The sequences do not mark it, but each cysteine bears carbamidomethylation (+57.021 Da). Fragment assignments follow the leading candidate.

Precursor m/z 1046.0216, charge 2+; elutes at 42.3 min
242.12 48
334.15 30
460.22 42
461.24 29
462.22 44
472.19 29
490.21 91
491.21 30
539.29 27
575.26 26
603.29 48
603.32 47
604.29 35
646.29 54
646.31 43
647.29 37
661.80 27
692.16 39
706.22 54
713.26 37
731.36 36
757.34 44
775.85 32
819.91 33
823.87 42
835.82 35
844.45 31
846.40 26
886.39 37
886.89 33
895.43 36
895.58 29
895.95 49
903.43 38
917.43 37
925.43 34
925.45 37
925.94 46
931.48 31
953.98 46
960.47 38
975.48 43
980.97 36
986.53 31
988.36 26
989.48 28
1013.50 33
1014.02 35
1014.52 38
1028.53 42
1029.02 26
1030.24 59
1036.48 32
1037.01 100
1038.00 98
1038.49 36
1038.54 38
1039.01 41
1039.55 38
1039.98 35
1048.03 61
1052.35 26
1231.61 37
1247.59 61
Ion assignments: y4 = 460.22; y5 = 575.26; y6 = 646.29; y12 = 1247.59; y17^2+ = 925.45; y18^2+ = 989.48; b2 = 242.12; b4 = 490.21; b5 = 603.29; b6 = 731.36; b7 = 844.45; b4-H2O = 472.19; parent-H2O^2+ = 1037.01; b4 isotope = 491.21
Sequence: LQTM(+15.99)LQLDGTTNIADDIGR (99%)
Mods: oxidation on M4
Elemental formula: C86H147N25O33S
Mass error: -1.3 ppm
Cleavages seen: 9 of 18
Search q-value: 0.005
Measured neutral mass: 2090.029 Da
Residues whose order the peaks leave open: T3-M4, D8-I13, D16-R19

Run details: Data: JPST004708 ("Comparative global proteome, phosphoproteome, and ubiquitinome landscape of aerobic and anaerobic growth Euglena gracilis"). The biological source of the sample is Euglena gracilis. Sample details: strain: NIES-48; material: cells; treatment: anaerobic (sealed, dark, no shaking, 2 days); medium: nitrogen-free modified Cramer-Myers medium pH 3.5; extract: K-epsilon-GG ubiquitin remnant peptide enrichment; method: timsTOF HT, 60 min gradient, DDA. Proteins were cut into peptides with trypsin. Expect fragment mass errors of up to 0.5 m/z.